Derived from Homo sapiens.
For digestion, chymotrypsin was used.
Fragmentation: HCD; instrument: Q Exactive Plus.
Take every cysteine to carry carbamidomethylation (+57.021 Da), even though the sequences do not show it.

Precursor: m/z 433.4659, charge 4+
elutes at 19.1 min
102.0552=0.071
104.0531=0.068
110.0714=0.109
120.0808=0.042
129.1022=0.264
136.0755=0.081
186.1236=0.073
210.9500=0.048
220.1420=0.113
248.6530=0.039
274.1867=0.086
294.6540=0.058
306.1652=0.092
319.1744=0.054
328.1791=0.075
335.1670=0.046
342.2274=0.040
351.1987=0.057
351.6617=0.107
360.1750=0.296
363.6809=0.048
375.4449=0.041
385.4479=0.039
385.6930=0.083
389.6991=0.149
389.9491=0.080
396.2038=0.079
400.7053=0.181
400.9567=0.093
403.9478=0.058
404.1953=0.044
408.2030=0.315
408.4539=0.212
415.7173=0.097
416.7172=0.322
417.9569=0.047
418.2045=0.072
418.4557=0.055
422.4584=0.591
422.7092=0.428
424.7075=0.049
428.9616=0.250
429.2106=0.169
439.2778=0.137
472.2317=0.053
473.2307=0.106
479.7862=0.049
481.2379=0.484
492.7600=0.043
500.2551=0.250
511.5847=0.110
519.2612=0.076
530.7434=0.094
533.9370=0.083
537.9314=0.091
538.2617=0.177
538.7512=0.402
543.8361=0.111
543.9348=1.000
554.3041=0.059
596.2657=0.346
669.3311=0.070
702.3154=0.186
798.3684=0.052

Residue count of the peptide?
It contains 14 residues.

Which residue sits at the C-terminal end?
M, that is, methionine.

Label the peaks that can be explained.
360.1750 is y5^2; 416.7172 is y6^2 +I; 481.2379 is y7^2 +E; 538.7512 is y8^2 +D; 596.2657 is y9^2 +D; 511.5847 is y12^3 +RGK; 543.9348 is y13^3 +P; 328.1791 is b6^2; 385.6930 is b7^2 +D; 702.3154 is y5-17; 351.6617 is y5-17^2; 408.2030 is y6-17^2; 472.2317 is y7-18^2; 319.1744 is b6-18^2; 428.9616 is precursor-18^4; 429.2106 is precursor-17^4; 186.1236 is internal GK; 439.2778 is internal PRGK; 554.3041 is internal PRGKD; 669.3311 is internal PRGKDD; 102.0552 is immonium E; 104.0531 is immonium M

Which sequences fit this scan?
#1 TPRGKDDEIPCRRM, 99%